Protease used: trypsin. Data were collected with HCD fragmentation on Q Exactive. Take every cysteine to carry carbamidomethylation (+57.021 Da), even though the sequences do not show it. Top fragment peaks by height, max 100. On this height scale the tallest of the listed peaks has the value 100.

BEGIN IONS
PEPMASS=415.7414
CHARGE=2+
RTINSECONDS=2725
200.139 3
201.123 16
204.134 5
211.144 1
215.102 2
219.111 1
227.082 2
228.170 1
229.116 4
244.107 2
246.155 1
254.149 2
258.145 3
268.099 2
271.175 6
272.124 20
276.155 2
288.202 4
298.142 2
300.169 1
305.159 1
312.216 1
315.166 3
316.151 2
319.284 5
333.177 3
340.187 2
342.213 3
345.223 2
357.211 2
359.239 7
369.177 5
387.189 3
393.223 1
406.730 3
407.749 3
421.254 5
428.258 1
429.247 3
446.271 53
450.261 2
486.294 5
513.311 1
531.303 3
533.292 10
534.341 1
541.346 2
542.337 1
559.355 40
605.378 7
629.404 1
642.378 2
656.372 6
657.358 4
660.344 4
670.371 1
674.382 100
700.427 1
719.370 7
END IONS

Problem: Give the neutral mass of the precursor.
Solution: Mass (neutral) 829.468 Da, computed as (m/z − 1.00728) × 2.

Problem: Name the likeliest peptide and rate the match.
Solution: GVDLSALR (prob. 99%)

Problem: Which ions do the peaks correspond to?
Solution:
201.123  int LS
215.102  int VD
229.116  int DL
271.175  y2-NH3
272.124  b3
288.202  y2
316.151  int DLS
342.213  y3-NH3
359.239  y3
387.189  int DLSA
406.730  p-H2O++
428.258  y4-H2O
429.247  y4-NH3
446.271  y4
541.346  y5-H2O
559.355  y5
657.358  y6-NH3
674.382  y6

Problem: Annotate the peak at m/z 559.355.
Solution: The peak at m/z 559.355 is y5: the last 5 residues (LSALR), charge 1+.